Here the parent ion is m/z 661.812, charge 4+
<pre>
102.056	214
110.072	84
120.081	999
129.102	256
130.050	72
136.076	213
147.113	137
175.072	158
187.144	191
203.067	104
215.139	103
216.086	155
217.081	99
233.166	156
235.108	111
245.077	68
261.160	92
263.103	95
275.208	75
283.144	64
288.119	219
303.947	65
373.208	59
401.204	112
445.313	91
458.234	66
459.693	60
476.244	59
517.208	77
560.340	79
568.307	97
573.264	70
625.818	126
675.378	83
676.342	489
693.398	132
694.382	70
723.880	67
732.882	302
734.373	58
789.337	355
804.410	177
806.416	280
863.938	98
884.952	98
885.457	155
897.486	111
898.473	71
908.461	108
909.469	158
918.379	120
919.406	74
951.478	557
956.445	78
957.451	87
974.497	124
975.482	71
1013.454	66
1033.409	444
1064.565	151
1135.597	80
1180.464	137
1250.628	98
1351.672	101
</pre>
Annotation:
147.11: y1
275.21: y2
445.31: y4
560.34: y5
804.41: y7
951.48: y8
476.24: y8^2
1064.57: y9
1135.60: y10
568.31: y10^2
1250.63: y11
625.82: y11^2
1351.67: y12
676.34: y12^2
732.88: y13^2
806.42: y14^2
863.94: y15^2
203.07: b2
458.23: b4
573.26: b5
789.34: b7
918.38: b8
459.69: b8^2
1033.41: b9
517.21: b9^2
129.10: y1-H2O
723.88: y13-H2O^2
175.07: a2
187.14: int. LT-CO
215.14: int. LT
217.08: int. SE
233.17: int. FL-CO
235.11: int. DF-CO
245.08: int. ED
261.16: int. FL
263.10: int. DF
288.12: int. TDA
401.20: int. LTDA
102.06: imm E
120.08: imm F
Ranking:
1. DSVRDSEEDFLTDAIFEDDGIKK	0.99
Mods: none | Bond coverage: 17 of 22 | Protein: Caspase-1 (Casp1, P29452) | Residues: 296-318 | Stretches of unproven order: D1-S2, V3-R4, S6-E7, E17-D18, G20-I21

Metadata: Material from Mus musculus was analysed. Sample details: genotype: wild type; health: healthy. Protein digestion was performed with trypsin. Fragmentation by HCD; spectra measured on Q Exactive HF-X.